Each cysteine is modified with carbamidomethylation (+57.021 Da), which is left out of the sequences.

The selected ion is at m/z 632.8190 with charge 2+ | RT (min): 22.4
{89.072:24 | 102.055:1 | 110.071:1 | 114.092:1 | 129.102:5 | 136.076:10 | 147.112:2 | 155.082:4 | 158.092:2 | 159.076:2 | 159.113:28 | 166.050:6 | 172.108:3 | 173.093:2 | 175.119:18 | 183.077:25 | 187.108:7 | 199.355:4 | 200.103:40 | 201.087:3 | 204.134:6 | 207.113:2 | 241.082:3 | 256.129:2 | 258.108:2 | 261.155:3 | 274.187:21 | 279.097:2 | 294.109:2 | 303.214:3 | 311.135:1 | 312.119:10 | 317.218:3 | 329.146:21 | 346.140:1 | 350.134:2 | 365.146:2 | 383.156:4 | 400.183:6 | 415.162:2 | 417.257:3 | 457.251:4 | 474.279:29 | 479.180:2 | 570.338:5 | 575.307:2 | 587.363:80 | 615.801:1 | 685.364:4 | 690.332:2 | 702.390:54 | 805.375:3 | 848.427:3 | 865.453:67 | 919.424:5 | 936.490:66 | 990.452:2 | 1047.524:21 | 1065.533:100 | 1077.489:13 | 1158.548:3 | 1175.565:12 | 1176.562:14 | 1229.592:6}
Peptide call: AQEAYDIGNKR
Match probability: 0.99
Mods: none
Monoisotopic mass: 1263.6208 Da
Cleavages seen: 9 of 10
From protein: Uncharacterized protein (TPHV1_510029, A0A0B7GZA2)
Position in protein: 42-52
Order taken from the database: A1-Q2
Ions assigned: 175.119 y1, 303.214 y2, 417.257 y3, 474.279 y4, 587.363 y5, 702.390 y6, 865.453 y7, 936.490 y8, 1065.533 y9, 200.103 b2, 329.146 b3, 400.183 b4, 158.092 y1-NH3, 457.251 y4-NH3, 570.338 y5-NH3, 685.364 y6-NH3, 848.427 y7-NH3, 1047.524 y9-H2O, 1176.562 y10-NH3, 183.077 b2-NH3, 311.135 b3-H2O, 312.119 b3-NH3, 383.156 b4-NH3, 172.108 a2, 173.093 int. EA-CO, 201.087 int. EA, 258.108 int. QE, 279.097 int. YD, 350.134 int. AYD, 479.180 int. EAYD, 102.055 Imm-E, 136.076 Imm-Y

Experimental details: Sample conditions: organism: Treponema phagedenis; material: cell pellet. Enzymatic digestion was performed using trypsin. MS/MS acquired on Q Exactive.